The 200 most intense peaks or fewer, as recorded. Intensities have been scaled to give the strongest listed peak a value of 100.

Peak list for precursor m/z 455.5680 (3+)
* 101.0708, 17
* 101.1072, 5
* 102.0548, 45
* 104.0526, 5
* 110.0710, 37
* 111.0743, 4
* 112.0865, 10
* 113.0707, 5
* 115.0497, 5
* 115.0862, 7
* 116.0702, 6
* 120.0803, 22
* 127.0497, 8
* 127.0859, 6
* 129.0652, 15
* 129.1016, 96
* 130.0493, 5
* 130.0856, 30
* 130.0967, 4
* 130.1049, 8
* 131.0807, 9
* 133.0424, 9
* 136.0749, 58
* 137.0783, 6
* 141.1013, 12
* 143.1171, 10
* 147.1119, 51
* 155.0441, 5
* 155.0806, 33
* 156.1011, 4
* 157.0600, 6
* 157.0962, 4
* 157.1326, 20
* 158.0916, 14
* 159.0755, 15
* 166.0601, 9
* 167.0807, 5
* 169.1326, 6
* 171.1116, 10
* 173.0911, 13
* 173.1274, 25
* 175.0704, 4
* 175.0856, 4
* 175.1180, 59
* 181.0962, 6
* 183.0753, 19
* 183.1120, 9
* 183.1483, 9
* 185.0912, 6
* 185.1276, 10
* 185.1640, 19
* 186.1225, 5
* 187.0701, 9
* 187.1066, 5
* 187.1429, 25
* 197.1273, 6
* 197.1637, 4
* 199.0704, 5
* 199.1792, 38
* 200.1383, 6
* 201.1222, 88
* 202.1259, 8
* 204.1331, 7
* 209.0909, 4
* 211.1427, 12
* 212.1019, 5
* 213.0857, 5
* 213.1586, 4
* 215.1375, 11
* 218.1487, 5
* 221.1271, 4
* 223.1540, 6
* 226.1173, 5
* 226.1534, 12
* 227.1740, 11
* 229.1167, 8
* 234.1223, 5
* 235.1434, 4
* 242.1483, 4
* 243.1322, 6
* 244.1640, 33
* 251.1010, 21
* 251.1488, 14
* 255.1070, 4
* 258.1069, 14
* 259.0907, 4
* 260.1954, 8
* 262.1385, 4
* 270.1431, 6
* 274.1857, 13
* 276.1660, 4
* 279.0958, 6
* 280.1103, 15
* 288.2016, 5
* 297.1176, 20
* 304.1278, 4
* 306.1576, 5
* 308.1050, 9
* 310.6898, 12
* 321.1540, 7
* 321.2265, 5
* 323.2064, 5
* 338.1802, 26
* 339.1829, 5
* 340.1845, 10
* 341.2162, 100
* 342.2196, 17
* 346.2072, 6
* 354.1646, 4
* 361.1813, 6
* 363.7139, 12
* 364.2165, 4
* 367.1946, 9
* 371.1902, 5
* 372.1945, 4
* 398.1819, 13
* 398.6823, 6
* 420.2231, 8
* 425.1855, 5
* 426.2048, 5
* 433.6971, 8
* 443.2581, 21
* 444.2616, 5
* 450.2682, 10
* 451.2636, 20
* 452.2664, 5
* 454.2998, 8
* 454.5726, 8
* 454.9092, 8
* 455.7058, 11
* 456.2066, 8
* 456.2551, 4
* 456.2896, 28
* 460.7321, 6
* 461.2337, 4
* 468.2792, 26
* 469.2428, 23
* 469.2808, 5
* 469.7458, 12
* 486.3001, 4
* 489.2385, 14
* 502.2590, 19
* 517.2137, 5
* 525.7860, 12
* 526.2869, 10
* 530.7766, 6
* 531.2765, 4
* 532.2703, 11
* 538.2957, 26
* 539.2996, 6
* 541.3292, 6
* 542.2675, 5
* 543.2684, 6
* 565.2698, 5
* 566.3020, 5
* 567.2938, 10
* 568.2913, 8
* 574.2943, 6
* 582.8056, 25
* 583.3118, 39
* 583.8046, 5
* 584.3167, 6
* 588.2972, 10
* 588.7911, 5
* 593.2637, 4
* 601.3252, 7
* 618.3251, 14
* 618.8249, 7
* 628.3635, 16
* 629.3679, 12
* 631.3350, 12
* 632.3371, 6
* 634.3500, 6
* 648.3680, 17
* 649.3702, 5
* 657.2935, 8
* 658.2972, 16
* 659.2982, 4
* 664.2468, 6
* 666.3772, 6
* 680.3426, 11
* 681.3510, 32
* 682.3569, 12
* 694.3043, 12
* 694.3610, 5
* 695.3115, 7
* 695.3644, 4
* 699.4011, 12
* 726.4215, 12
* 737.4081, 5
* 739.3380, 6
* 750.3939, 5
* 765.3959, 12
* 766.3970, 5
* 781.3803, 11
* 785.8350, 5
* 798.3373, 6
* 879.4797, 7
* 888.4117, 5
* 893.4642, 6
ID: EANLRNESLYR
Confidence: high
Modified residues: none
Formula: C57H93N19O20
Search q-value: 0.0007
Observed mass: 1363.682 Da
Marked peaks: 175.12 -> y1, 136.07 -> immonium Y, 102.05 -> a1, 538.30 -> y4, 338.18 -> y2, 582.81 -> y9++, 469.24 -> y7++, 451.26 -> y3, 297.12 -> b3-H2O, 183.08 -> b2-H2O, 158.09 -> y1-NH3, 618.33 -> y10++, 173.09 -> a2, 525.79 -> y8++, 469.75 -> y7++ isotope, 781.38 -> y6, 680.34 -> b6-H2O, 112.09 -> immonium R-NH3, 526.29 -> y8++ isotope, 321.15 -> y2-NH3, 618.82 -> y10++ isotope, 539.30 -> y4 isotope, 574.29 -> y9-NH3++, 137.08 -> immonium Y isotope, 460.73 -> y7-NH3++, 452.27 -> y3 isotope, 566.30 -> b5-H2O, 339.18 -> y2 isotope, 461.23 -> y7-NH3++ isotope
Further peaks fit a co-eluting peptide: KPLEPTASSLPPK (3+), giving 147.11 -> y1, 226.15 -> b2, 244.16 -> y2, 341.22 -> y3, 454.30 -> y4, 468.28 -> b4, 541.33 -> y5, 628.36 -> y6, 666.38 -> b6, 699.40 -> y7

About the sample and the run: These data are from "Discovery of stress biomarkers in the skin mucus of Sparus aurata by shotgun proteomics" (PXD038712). The sample comes from Sparus aurata. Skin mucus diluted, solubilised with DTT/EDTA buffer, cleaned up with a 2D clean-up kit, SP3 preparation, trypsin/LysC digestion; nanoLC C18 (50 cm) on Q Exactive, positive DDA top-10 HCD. Conditions of this sample: material: skin mucus; treatment: hypoxia. Digestion was done with trypsin. These spectra were measured on Q Exactive.